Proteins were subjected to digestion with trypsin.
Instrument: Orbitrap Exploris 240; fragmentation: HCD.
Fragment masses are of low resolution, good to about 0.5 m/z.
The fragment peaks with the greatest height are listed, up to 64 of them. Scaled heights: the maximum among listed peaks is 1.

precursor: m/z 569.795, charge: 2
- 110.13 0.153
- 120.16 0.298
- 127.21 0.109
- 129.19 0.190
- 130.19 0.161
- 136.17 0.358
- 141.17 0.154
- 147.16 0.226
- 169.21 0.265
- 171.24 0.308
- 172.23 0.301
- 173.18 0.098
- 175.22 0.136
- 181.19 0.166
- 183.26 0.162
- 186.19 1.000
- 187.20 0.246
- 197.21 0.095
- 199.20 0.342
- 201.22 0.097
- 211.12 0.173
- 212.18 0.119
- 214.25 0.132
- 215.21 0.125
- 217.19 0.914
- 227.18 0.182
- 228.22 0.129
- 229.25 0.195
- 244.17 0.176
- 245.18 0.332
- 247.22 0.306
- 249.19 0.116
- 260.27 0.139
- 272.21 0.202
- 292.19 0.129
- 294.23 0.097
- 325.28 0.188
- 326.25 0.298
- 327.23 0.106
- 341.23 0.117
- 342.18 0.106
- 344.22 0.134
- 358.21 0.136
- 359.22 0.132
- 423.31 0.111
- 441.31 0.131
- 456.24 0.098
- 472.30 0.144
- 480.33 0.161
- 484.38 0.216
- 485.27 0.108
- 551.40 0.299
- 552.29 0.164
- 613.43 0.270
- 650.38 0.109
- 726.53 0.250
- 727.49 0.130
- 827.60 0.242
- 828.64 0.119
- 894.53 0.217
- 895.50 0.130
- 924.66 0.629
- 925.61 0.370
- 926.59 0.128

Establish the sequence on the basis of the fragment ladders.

The precursor, m/z 569.795 with charge state 2+, has neutral mass 1137.575 Da.

Stepping through the y ions from the C-terminus, beginning from water plus a proton (19.018):
y1 147.16: +128.14 = K/Q
y2 260.27: +113.11 = L/I
y3 423.31: +163.04 = Y
y4 480.33: +57.02 = G
y5 551.40: +71.07 = A
y6 650.38: +98.98 = V
y8 894.53: +244.15 = possibly D + E, or F + P, or L/I + M, or M(+15.99) + P
From the end of the y ladder to the whole peptide (MH+): 244.05 = possibly D + E, or F + P, or L/I + M, or M(+15.99) + P

These steps get as far as [244.05][244.15]VAGYL(K/Q), leaving the gaps open. I and L are not distinguished.

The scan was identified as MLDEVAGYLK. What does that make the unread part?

244.05 Da is ML, whose residues add up to 244.125.
244.15 Da is DE, whose residues add up to 244.070.
Its calculated mass is 1137.574 Da, and the precursor gives 1137.575.

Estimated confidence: high
Identified fragments: 147.16: y1, 260.27: y2, 423.31: y3, 480.33: y4, 551.40: y5, 650.38: y6, 894.53: y8, 245.18: b2, 129.19: y1-H2O, 227.18: b2-H2O, 217.19: a2, 136.17: imm Y, 895.50: y8+i